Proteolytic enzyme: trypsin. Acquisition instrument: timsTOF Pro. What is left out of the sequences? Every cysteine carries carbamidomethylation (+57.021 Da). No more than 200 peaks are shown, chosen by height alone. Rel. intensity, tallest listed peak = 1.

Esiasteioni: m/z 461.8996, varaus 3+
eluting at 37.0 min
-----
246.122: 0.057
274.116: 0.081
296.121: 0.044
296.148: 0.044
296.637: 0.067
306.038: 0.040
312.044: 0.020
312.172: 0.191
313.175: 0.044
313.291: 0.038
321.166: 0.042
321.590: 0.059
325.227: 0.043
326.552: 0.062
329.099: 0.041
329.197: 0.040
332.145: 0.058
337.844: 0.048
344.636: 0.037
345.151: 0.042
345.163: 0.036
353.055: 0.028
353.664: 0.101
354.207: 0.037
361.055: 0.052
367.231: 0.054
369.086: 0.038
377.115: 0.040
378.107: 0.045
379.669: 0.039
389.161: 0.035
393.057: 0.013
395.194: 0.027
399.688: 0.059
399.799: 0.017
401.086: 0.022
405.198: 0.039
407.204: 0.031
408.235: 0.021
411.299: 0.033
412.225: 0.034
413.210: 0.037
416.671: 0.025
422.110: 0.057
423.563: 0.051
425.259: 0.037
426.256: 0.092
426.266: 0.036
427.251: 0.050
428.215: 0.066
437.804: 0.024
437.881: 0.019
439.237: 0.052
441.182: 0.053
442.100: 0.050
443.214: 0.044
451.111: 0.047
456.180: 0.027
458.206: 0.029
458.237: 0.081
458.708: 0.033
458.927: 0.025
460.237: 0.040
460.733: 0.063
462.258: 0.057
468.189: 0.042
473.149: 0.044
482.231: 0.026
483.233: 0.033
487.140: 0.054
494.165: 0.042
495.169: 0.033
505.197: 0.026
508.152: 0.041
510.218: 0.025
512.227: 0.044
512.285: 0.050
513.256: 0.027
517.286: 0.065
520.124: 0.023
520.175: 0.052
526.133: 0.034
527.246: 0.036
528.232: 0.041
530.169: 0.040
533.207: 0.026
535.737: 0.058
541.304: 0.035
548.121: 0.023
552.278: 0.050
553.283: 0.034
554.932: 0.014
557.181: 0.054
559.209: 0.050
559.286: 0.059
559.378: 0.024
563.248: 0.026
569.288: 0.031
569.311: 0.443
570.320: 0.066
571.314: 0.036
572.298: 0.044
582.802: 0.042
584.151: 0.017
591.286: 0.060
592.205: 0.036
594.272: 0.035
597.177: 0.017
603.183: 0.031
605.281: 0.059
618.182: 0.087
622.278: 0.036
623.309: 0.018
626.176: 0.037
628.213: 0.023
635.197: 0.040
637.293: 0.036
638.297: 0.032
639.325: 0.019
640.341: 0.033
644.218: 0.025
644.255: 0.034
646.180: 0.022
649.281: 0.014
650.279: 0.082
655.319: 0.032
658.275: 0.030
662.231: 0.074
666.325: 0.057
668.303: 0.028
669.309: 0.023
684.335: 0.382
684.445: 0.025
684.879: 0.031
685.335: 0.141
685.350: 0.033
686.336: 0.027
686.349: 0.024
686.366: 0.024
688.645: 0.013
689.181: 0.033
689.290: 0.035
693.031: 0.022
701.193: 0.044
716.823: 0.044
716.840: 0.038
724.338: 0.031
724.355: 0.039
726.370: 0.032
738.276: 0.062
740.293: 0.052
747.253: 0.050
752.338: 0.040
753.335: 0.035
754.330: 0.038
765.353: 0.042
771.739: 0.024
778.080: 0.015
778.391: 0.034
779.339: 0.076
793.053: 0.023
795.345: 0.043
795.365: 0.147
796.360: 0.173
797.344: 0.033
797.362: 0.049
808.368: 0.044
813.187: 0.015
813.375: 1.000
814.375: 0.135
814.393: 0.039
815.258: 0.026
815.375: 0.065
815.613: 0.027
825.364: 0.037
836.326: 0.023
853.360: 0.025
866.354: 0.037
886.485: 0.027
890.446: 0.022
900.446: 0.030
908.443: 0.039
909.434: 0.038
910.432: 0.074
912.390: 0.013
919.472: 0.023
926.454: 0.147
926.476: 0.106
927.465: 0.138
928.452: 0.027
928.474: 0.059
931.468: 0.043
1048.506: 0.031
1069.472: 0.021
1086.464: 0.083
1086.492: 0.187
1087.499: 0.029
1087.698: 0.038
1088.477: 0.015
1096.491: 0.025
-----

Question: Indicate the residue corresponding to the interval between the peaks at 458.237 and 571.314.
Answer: The gap is 113.077, which matches leucine or isoleucine (L/I), residue mass 113.084.

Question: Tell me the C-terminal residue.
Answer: That is arginine (R).

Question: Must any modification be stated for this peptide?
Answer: No modifications to list.

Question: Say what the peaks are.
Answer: 312.172 is y(2) | 425.259 is y(3) | 512.285 is y(4) | 569.311 is y(5) | 684.335 is y(6) | 813.375 is y(7) | 926.476 is y(8) | 1086.492 is y(9) | 458.237 is b(4) | 571.314 is b(5) | 408.235 is y(3)-NH3 | 552.278 is y(5)-NH3 | 666.325 is y(6)-H2O | 795.365 is y(7)-H2O | 796.360 is y(7)-NH3 | 908.443 is y(8)-H2O | 909.434 is y(8)-NH3 | 1069.472 is y(9)-NH3 | 591.286 is y(10)-H2O²⁺ | 313.175 is y(2)+i | 553.283 is y(5)-NH3+i | 570.320 is y(5)+i | 685.335 is y(6)+i | 686.336 is y(6)+2i | 797.362 is y(7)-NH3+i | 814.375 is y(7)+i | 815.375 is y(7)+2i | 1087.499 is y(9)+i

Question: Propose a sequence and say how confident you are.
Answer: IALCIEDGSIHR - 0.99

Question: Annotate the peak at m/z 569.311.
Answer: The peak at m/z 569.311 comes from y(5), that is, the last 5 residues (GSIHR), charge 1+.